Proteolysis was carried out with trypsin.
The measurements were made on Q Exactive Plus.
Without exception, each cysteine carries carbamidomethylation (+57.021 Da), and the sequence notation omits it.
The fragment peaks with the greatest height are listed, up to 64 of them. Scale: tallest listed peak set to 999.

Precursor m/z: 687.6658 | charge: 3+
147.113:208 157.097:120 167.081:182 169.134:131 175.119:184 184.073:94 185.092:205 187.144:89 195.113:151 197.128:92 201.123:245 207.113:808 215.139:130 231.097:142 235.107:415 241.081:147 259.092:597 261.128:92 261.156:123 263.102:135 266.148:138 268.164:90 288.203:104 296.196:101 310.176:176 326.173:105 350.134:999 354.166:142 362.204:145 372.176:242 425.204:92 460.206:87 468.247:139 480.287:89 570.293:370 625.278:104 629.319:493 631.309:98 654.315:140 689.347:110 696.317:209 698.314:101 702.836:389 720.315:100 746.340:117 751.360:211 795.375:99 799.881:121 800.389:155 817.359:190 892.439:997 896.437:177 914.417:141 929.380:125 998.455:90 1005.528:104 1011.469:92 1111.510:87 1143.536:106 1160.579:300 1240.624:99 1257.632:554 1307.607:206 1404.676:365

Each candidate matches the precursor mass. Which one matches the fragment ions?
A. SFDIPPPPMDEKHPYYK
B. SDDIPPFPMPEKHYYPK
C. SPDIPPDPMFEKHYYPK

The answer is SFDIPPPPMDEKHPYYK, option A. Matched b and y ion counts: 12 for A, 4 for B and 4 for C.

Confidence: 99%
Peak identities: 147.113 -> y1; 207.113 -> a2; 235.107 -> b2; 310.176 -> y2; 326.173 -> internal DIP; 350.134 -> b3; 570.293 -> y4; 654.315 -> y10^2+; 698.314 -> internal PPMDEK; 702.836 -> y11^2+; 746.340 -> b13^2+; 751.360 -> y12^2+; 799.881 -> y13^2+; 800.389 -> y13^2+ isotope; 1307.607 -> y10; 1404.676 -> y11